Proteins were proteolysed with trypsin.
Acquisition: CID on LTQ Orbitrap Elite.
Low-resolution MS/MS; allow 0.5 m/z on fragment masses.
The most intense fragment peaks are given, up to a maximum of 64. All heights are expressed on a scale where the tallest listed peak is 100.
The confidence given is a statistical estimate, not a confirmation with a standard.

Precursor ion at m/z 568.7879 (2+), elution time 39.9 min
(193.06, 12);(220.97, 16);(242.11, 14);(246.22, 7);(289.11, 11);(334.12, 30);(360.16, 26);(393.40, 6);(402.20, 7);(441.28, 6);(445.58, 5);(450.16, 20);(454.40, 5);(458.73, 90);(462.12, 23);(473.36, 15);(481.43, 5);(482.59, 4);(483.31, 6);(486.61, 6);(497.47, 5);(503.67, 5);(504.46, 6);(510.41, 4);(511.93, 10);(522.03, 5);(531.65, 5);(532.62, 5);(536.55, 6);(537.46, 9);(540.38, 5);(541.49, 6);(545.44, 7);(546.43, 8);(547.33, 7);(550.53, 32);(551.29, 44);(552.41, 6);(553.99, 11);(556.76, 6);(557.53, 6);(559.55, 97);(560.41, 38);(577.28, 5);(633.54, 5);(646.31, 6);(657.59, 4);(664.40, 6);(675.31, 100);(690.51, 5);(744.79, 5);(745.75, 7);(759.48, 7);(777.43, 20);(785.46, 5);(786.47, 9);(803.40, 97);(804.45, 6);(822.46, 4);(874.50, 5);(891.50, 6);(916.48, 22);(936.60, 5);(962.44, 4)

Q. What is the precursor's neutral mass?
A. Result 1135.561 Da; calc: (m/z − 1.00728) × 2.

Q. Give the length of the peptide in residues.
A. A total of 10 residues.

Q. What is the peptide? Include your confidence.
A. GYLQDSLNAR [99%]

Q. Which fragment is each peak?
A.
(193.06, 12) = a2;(220.97, 16) = b2;(242.11, 14) = unknown;(246.22, 7) = y2;(289.11, 11) = unknown;(334.12, 30) = b3;(360.16, 26) = y3;(393.40, 6) = unknown;(402.20, 7) = unknown;(441.28, 6) = unknown;(445.58, 5) = unknown;(450.16, 20) = unknown;(454.40, 5) = unknown;(458.73, 90) = y8^2;(462.12, 23) = b4;(473.36, 15) = y4;(481.43, 5) = unknown;(482.59, 4) = unknown;(483.31, 6) = unknown;(486.61, 6) = unknown;(497.47, 5) = unknown;(503.67, 5) = unknown;(504.46, 6) = unknown;(510.41, 4) = unknown;(511.93, 10) = unknown;(522.03, 5) = unknown;(531.65, 5) = unknown;(532.62, 5) = unknown;(536.55, 6) = unknown;(537.46, 9) = unknown;(540.38, 5) = unknown;(541.49, 6) = unknown;(545.44, 7) = unknown;(546.43, 8) = unknown;(547.33, 7) = unknown;(550.53, 32) = unknown;(551.29, 44) = unknown;(552.41, 6) = unknown;(553.99, 11) = unknown;(556.76, 6) = unknown;(557.53, 6) = unknown;(559.55, 97) = parent-H2O^2;(560.41, 38) = unknown;(577.28, 5) = b5;(633.54, 5) = unknown;(646.31, 6) = b6-H2O;(657.59, 4) = unknown;(664.40, 6) = b6;(675.31, 100) = y6;(690.51, 5) = unknown;(744.79, 5) = unknown;(745.75, 7) = unknown;(759.48, 7) = b7-H2O;(777.43, 20) = b7;(785.46, 5) = y7-H2O;(786.47, 9) = y7-NH3;(803.40, 97) = y7;(804.45, 6) = y7+i;(822.46, 4) = unknown;(874.50, 5) = b8-NH3;(891.50, 6) = b8;(916.48, 22) = y8;(936.60, 5) = unknown;(962.44, 4) = b9